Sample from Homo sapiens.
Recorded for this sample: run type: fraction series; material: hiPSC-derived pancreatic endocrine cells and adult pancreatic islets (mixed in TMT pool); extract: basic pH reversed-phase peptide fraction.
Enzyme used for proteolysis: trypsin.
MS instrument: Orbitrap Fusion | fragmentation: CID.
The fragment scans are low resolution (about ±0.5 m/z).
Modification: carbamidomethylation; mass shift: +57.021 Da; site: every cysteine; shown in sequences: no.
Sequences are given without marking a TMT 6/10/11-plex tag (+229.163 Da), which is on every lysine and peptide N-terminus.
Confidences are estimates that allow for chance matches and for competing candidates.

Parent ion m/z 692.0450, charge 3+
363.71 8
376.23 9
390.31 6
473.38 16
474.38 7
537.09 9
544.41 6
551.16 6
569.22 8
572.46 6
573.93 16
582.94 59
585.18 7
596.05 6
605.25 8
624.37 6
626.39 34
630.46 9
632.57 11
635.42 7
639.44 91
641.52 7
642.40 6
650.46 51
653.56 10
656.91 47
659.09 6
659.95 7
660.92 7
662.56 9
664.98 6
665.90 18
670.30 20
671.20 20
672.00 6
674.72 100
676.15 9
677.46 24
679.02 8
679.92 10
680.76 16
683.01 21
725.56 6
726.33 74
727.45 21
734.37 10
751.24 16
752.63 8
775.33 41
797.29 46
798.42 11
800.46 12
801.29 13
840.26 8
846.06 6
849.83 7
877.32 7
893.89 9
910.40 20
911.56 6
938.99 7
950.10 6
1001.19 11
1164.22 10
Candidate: QVCGTPEYIAPEVILR, probable
Modifications: only the fixed ones; Calculated monoisotopic mass: 2073.1132 Da; Mass error: +0.0 ppm; Share of listed intensity explained: 56%; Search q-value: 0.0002; Order not fixed by the main ion series: Q1-T5, P6-E7, P11-I14, L15-R16
Peak assignments: 363.71 y6(2+), 537.09 y9(2+), 573.93 b8-H2O(2+), 582.94 b8(2+), 630.46 b9-H2O(2+), 639.44 b9(2+), 650.46 y11(2+), 665.90 b10-H2O(2+), 674.72 b10(2+), 726.33 y6, 727.45 y6+i, 775.33 b5, 797.29 y7, 798.42 y7+i, 800.46 y14-H2O(2+), 893.89 b14(2+), 910.40 y8, 911.56 y8+i, 1001.19 b7